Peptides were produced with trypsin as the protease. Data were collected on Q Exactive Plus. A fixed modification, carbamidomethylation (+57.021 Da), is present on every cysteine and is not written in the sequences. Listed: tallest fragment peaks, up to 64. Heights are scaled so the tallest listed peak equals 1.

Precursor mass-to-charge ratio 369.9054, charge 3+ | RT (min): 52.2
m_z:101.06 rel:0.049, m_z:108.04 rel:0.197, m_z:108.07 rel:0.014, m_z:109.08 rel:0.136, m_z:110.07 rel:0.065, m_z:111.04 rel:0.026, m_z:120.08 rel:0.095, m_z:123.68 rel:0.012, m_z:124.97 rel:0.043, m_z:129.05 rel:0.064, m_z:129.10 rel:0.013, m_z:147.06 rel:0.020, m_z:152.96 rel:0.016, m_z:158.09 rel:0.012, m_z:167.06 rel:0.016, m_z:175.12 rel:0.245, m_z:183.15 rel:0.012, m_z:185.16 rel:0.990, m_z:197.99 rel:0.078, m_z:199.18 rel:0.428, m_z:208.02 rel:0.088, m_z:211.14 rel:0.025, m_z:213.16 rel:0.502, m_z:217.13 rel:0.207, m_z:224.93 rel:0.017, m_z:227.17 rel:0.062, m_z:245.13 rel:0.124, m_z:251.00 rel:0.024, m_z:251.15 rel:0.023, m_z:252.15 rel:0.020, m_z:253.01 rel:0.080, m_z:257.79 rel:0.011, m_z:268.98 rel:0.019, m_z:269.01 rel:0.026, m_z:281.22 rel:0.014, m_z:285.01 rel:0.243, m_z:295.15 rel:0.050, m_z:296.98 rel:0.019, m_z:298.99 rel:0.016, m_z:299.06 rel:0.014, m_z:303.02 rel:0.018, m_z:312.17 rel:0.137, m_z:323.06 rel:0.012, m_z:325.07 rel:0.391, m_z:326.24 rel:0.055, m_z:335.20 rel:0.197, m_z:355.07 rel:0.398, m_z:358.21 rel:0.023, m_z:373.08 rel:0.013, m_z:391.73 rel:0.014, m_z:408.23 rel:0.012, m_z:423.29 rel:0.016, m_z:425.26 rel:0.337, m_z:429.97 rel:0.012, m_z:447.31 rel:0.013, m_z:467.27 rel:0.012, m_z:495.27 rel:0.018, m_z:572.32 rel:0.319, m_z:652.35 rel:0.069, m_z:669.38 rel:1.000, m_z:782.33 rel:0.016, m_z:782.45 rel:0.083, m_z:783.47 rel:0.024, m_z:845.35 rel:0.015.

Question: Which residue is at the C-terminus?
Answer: Arginine, i.e. R.

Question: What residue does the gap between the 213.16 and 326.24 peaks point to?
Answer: Delta = 113.08; match: leucine or isoleucine (L/I) (residue mass 113.08).

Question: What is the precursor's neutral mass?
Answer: The expression (m/z − 1.00728) × 3 evaluates to 1106.694 Da.

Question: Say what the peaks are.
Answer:
ion	m/z
y1	175.12
y2	312.17
y3	425.26
y4	572.32
y5	669.38
y5++	335.20
y6	782.45
y6++	391.73
b2	213.16
b3	326.24
y1-NH3	158.09
y2-NH3	295.15
y3-NH3	408.23
y5-NH3	652.35
a2	185.16
internal LP-CO	183.15
internal LL-CO	199.18
internal LP	211.14
internal PF-CO	217.13
internal LL	227.17
internal PF	245.13
internal LH	251.15
internal LPF	358.21
internal VLLP	423.29
internal PFLH	495.27
immonium H	110.07
immonium F	120.08

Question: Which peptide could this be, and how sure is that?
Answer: IVLLPFLHR
Assignment confidence: secure, 99%

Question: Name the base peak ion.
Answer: At m/z 669.38: y5, corresponding to the last 5 residues (PFLHR), charge 1+.

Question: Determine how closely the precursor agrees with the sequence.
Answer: -1.9 ppm, based on a calculated m/z of 369.9061.